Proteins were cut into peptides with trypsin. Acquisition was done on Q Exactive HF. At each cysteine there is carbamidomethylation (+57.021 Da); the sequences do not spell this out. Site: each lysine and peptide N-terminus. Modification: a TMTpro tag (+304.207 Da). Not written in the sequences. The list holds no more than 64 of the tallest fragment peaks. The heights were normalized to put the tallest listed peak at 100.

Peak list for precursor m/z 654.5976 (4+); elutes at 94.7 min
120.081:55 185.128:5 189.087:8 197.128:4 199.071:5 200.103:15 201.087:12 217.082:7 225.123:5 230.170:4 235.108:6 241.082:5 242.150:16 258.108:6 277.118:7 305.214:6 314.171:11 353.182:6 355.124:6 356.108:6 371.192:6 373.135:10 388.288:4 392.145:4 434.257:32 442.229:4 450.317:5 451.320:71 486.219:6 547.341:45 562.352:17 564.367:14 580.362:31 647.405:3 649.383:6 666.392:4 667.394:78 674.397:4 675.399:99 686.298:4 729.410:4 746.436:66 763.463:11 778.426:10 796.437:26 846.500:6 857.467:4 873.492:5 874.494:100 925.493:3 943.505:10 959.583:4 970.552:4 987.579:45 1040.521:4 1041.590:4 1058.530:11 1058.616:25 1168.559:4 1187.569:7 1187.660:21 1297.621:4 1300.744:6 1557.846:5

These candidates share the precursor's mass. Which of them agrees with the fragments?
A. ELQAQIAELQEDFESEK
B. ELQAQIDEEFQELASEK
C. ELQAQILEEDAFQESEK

Choose A, ELQAQIAELQEDFESEK.

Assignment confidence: 99%
Annotated peaks: 874.494 b5, 675.399 b3, 667.394 y3, 451.320 y1, 746.436 b4, 120.081 imm(F), 987.579 b6, 547.341 b2, 434.257 b1, 580.362 y2, 796.437 y4, 1058.616 b7, 1187.660 b8, 562.352 y2-18, 242.150 internal LQ, 200.103 internal QA, 201.087 internal AE, 314.171 internal IAE, 1058.530 y6, 943.505 y5, 373.135 internal QED, 778.426 y4-18, 189.087 internal ES-28, 217.082 internal ES, 1187.569 y7, 277.118 internal FE, 486.219 internal LQED, 1300.744 b9, 305.214 tag ion, 353.182 internal ELQ-18, 846.500 a5, 371.192 internal ELQ, 649.383 y3-18, 355.124 internal QED-18, 258.108 internal QE, 185.128 internal IA, 199.071 internal ES-18, 1557.846 b11, 442.229 internal QIAE, 1297.621 y8-18, 857.467 b5-17, 970.552 b6-17, 392.145 internal EDF, 1040.521 y6-18, 729.410 b4-17, 959.583 a6, 1041.590 b7-17, 647.405 a3, 925.493 y5-18